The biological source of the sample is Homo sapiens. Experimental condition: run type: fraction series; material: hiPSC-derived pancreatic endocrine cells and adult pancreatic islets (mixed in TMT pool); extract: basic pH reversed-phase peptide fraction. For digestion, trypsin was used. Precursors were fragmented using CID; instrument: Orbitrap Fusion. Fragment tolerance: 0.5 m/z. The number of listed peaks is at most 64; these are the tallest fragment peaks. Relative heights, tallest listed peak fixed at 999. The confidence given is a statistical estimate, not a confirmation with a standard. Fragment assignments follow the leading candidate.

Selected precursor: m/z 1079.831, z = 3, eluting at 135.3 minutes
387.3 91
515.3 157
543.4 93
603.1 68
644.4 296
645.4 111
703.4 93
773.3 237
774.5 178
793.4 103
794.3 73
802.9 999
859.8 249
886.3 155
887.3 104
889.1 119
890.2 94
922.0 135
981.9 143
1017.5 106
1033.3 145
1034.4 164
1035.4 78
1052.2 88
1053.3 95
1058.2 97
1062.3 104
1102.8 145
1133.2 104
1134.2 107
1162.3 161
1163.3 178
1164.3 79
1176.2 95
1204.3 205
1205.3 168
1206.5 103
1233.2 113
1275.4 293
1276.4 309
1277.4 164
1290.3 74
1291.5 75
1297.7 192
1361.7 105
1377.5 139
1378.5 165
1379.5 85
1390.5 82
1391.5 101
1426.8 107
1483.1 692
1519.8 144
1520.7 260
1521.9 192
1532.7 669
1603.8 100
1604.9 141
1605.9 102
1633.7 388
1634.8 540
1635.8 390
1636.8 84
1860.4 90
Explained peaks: 802.9 y13++, 1633.7 b13, 644.4 y5, 1275.4 b10, 859.8 y14++, 773.3 y6, 1204.3 b9, 1297.7 b21++, 1205.3 b9 13C, 1378.5 y11, 1162.3 y9, 515.3 y4 or a3, 886.3 y7, 1033.3 y8, 1102.8 b18++, 981.9 y16++, 1233.2 b20++, 645.4 y5 13C, 1017.5 y17++, 887.3 y7 13C, 1133.2 b8, 1053.3 y18++, 1176.2 b19++, 703.4 b4, 387.3 y3 or y6++, 1379.5 y11 13C, 1390.5 b11, 1291.5 y10, 603.1 b9++
Possible identities:
1. (tmt)-SLLC(cam)GEDEAADENPESQ(deam)EM(ox)LEEQLVR	70%
2. (tmt)-SLLC(cam)GEDEAADEN(deam)PESQEM(ox)LEEQLVR	10%
3. (tmt)-SLLC(cam)GEDEAADENPESQEM(ox)LEEQLVR at M+1	10%
Protein match: Exportin-5 (XPO5, Q9HAV4)
Species: Homo sapiens
Precursor neutral mass: 3236.471 Da